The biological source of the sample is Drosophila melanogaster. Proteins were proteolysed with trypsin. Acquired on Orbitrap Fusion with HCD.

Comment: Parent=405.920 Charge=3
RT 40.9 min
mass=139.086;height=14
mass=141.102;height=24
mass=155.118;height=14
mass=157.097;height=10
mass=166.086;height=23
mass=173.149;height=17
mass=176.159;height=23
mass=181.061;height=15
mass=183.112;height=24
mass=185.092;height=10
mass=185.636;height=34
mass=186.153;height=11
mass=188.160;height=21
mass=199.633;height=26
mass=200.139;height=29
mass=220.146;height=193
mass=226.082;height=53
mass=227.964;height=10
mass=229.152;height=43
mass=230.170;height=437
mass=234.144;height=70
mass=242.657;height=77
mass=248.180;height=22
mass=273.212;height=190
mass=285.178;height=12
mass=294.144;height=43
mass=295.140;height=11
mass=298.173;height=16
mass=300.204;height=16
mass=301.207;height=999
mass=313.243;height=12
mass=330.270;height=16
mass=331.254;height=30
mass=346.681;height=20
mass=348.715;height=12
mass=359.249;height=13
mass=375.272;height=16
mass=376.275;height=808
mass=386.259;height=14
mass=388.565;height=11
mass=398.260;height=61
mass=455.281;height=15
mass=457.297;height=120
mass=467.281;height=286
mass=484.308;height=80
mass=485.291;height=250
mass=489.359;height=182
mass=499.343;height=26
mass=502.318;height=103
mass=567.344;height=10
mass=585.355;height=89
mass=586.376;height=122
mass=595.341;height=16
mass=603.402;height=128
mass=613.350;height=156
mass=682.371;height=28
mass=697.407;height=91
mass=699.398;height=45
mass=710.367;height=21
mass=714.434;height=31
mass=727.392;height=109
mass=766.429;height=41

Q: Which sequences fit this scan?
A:
* [+229.1629]-APSQNLK[+229.1629]	0.99

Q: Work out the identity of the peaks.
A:
ion	m/z
b1+	301.207
y1+	376.275
cleaved tag	230.170
b3-H2O+	467.281
b3+	485.291
a1+	273.212
y2+	489.359
b4+	613.350
y3+	603.402
y3-NH3+	586.376
a3+	457.297
b5+	727.392
a4+	585.355
b2+	398.260
a5+	699.398
y4-NH3+	714.434
b5-NH3+	710.367
b4-H2O+	595.341
y1-NH3+	359.249
PS-CO internal	157.097
PS internal	185.092

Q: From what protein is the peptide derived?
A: LD19715p (TwdlF, Q9VMZ5), residues 178 to 184.

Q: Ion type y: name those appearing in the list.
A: y1, y2 and y3.

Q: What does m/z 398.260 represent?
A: That peak, m/z 398.260, is b2+: the first 2 residues (AP), charge 1+.

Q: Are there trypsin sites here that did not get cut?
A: Missed cleavages: none.